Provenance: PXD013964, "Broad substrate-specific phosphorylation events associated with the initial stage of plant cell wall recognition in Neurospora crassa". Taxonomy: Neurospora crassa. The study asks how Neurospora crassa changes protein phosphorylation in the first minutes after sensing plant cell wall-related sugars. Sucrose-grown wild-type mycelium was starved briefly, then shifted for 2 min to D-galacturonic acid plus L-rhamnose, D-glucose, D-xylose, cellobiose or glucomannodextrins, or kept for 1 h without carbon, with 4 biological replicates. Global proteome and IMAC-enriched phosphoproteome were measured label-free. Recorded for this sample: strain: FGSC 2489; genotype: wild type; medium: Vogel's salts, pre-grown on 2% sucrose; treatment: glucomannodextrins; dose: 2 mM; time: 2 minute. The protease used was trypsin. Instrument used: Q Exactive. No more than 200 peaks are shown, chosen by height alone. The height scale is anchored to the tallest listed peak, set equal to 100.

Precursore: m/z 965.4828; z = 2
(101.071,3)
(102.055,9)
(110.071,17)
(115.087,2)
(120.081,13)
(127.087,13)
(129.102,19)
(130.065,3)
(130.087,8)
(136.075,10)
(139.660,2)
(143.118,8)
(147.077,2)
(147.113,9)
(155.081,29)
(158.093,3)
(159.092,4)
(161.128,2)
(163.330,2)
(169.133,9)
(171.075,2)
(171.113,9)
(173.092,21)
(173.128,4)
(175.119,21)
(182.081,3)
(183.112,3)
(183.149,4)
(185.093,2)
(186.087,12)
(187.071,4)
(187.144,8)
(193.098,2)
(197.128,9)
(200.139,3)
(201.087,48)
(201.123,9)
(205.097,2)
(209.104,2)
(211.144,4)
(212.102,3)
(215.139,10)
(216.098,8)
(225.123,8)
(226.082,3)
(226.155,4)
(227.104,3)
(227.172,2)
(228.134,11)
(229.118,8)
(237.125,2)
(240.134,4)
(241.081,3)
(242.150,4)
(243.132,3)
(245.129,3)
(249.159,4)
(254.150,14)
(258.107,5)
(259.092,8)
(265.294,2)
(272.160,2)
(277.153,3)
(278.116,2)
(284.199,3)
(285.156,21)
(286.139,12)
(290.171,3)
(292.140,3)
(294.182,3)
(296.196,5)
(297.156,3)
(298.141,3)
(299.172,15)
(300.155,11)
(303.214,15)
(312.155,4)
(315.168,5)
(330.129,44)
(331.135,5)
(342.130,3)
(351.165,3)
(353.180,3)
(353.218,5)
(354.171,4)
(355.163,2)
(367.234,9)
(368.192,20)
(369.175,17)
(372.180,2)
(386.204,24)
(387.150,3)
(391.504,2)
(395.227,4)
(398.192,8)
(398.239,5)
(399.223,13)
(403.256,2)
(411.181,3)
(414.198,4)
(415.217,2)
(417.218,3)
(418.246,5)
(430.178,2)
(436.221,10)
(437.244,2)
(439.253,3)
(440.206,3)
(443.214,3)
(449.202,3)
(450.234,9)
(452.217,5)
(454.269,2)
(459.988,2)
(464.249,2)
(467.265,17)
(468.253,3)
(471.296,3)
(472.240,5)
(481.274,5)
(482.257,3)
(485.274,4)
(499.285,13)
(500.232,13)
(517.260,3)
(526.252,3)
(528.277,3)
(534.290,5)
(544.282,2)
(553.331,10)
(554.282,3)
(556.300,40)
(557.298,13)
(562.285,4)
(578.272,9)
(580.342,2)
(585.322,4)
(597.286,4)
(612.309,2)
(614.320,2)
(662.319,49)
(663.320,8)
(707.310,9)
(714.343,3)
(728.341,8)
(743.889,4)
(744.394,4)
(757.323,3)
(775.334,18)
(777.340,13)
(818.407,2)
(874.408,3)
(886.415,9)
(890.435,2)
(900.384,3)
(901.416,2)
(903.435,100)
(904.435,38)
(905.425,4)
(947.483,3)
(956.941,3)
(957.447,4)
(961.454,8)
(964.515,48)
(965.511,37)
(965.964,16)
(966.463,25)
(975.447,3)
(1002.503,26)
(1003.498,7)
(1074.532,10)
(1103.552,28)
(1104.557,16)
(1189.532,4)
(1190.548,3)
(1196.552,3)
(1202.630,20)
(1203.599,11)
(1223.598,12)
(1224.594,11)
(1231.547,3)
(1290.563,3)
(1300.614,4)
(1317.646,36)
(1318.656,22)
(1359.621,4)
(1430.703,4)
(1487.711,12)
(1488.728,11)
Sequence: AEELGIDVTVPVEC[Carbamidomethyl]DRK
Assignment confidence: 99%
Formula: C81H136N22O30S
Calculated monoisotopic mass: 1928.9513 Da
Explained intensity: 35%
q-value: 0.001
From protein: FK506-binding protein 2 (fkr-5, O60046)
Assigned peaks: immonium E (102.055); y1-H2O (129.102); y1-NH3 (130.087); y1 (147.113); a2 (173.092); b2 (201.087); internal LGI (284.199); internal GID (286.139); internal VPV (296.196); internal ELG (300.155); y2 (303.214); b3 (330.129); b3 M+1 (331.135); internal LGID (399.223); a4 (415.217); y3 (418.246); b4 (443.214); a5 (472.240); b5 (500.232); y4 (578.272); y5 (707.310); b7 (728.341); y7-NH3 (886.415); y7 (903.435); y7 M+1 (904.435); y8 (1002.503); y8 M+1 (1003.498); y9 (1103.552); y9 M+1 (1104.557); y10 (1202.630); y11-NH3 (1300.614); y11 (1317.646); y11 M+1 (1318.656)